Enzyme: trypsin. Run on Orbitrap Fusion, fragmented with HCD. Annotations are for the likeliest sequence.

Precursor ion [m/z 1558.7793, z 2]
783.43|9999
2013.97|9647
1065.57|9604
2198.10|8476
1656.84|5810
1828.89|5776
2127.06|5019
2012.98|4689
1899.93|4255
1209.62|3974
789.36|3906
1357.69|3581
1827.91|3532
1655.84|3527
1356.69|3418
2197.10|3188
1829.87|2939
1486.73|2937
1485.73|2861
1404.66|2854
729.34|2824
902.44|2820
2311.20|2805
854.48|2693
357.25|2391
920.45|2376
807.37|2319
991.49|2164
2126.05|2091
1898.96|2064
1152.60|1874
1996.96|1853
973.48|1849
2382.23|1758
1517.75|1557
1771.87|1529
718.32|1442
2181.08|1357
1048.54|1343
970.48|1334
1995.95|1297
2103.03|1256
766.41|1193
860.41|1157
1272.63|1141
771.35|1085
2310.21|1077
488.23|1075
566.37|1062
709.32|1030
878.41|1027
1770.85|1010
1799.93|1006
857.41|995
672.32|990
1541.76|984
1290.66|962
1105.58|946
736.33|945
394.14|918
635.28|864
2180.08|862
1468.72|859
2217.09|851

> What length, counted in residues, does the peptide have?
Number of residues: 31.

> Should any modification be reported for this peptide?
The answer is no.

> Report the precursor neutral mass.
3115.544 Da, obtained as 2 × (m/z − 1.00728).

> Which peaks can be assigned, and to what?
783.43 y7, 2013.97 y20 isotope, 1065.57 y10, 1656.84 y16 isotope, 2127.06 y21 isotope, 2012.98 y20, 1209.62 y12, 789.36 b8-H2O, 1357.69 y13 isotope, 1827.91 y18, 1655.84 y16, 1356.69 y13, 2197.10 y22, 1486.73 y14 isotope, 1485.73 y14, 902.44 b9-H2O, 2311.20 y23 isotope, 854.48 y8, 357.25 y3, 920.45 b9, 807.37 b8, 991.49 b10, 2126.05 y21, 1898.96 y19, 1152.60 y11, 1996.96 y20-NH3 isotope, 973.48 b10-H2O, 1771.87 y17 isotope, 718.32 b7-H2O, 2181.08 y22-NH3 isotope, 1048.54 y10-NH3, 1995.95 y20-NH3, 766.41 y7-NH3, 1272.63 b13-NH3, 2310.21 y23, 1770.85 y17, 736.33 b7, 394.14 int(MFD), 635.28 b6, 2180.08 y22-NH3, 1468.72 y14-NH3

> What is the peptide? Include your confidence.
{"GLMFDATAIAINAGDGLEFGSPNAPNTNPLK": "near certain"}

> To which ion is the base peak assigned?
That peak, m/z 783.43, is y7: the last 7 residues (PNTNPLK), charge 1+.

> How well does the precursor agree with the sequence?
Since the calculated m/z is 1558.7715, the error works out to +5.0 ppm.

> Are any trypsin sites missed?
None were missed.

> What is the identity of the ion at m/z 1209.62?
The signal at m/z 1209.62 is annotated y12: the last 12 residues (GSPNAPNTNPLK), charge 1+.